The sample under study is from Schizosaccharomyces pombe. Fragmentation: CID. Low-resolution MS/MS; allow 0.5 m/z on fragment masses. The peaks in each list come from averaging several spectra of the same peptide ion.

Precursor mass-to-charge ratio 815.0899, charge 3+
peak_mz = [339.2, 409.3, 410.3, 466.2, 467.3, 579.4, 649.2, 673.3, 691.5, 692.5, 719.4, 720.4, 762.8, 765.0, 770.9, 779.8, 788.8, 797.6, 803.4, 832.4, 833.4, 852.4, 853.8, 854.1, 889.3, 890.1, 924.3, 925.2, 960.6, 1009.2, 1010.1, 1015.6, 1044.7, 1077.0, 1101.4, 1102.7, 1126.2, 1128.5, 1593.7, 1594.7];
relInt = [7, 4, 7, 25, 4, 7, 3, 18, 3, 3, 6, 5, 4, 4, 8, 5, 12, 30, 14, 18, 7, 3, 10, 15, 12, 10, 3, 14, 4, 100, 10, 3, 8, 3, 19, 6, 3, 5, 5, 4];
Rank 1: QLNAPAAAIPDTWELC[Carbamidomethyl]LLPGHR
Certainty: high, 99%
Chemical formula: C109H171N31O31S
Calculated mass: 2442.2478 Da
Cleavages seen: 12 of 21
Taxon: Schizosaccharomyces pombe
Residues whose order the peaks leave open: Q1-L2, P10-D11, T12-L15, C16-L17, P19-R22
Matched peaks: 339.2 b3-NH3 | 409.3 b4-H2O | 410.3 b4-NH3 | 466.2 y4 | 467.3 y4 13C | 579.4 y5 | 649.2 b7-NH3 | 673.3 y18+++ | 691.5 y11++ | 719.4 b8-H2O | 788.8 y13-NH3++ or y13-H2O++ | 797.6 y13++ | 832.4 b9-H2O | 852.4 y7 | 854.1 y14++ | 889.3 y15++ | 925.2 y16++ | 960.6 y17++ | 1009.2 y18++ | 1044.7 y19++ | 1101.4 y20++ | 1126.2 b21-H2O++ | 1593.7 y13 | 1594.7 y13 13C